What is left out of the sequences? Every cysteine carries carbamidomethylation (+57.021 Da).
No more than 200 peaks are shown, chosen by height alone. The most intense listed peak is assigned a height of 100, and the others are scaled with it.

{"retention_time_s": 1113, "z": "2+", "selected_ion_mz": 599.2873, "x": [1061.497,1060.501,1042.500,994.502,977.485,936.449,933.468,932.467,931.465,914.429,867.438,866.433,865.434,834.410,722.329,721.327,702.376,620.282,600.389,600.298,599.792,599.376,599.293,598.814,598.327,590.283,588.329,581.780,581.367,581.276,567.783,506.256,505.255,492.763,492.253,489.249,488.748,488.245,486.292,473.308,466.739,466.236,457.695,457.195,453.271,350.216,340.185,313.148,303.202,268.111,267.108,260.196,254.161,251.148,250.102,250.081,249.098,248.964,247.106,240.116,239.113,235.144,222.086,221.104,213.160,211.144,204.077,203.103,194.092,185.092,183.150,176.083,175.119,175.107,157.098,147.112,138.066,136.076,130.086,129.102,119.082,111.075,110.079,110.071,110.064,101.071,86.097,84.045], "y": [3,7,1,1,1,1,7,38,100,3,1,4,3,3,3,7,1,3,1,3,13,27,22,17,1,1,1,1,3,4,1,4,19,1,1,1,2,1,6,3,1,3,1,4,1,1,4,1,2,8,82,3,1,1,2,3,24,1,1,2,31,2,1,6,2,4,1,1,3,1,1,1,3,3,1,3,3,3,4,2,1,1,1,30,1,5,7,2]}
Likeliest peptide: HEPITDGLCR (confident, 99%)
Elemental formula: C49H80N16O17S
Precursor mass error: -0.6 ppm
Share of listed intensity explained: 69%
Backbone bonds with an ion: 7 of 9
Taxon: Nezara viridula
Peak labels: 931.465 is y8, 267.108 is b2, 932.467 is y8 isotope, 239.113 is a2, 110.071 is imm H, 249.098 is b2-H2O, 505.255 is y4, 268.111 is b2 isotope, 721.327 is y6, 933.468 is y8 2nd isotope, 1060.501 is y9, 86.097 is imm L/I, 506.256 is y4 isotope, 340.185 is int. EPI, 211.144 is int. PI, 466.236 is y8++, 620.282 is y5, 1061.497 is y9 isotope, 722.329 is y6 isotope, 175.119 is y1, 834.410 is y7, 914.429 is y8-NH3, 84.045 is imm E-H2O, 240.116 is a2 isotope, 250.102 is b2-H2O isotope, 111.075 is imm H isotope, 466.739 is y8++ isotope, 183.150 is int. PI-CO, 590.283 is parent-H2O++, 1042.500 is y9-H2O

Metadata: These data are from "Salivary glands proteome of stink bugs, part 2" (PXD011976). Material from Nezara viridula was analysed. Conditions of this sample: material: salivary glands; sex and stage: mature female; extract: soluble protein extract, trypsin digest. The proteins were cleaved with trypsin. Source instrument: Q Exactive Plus.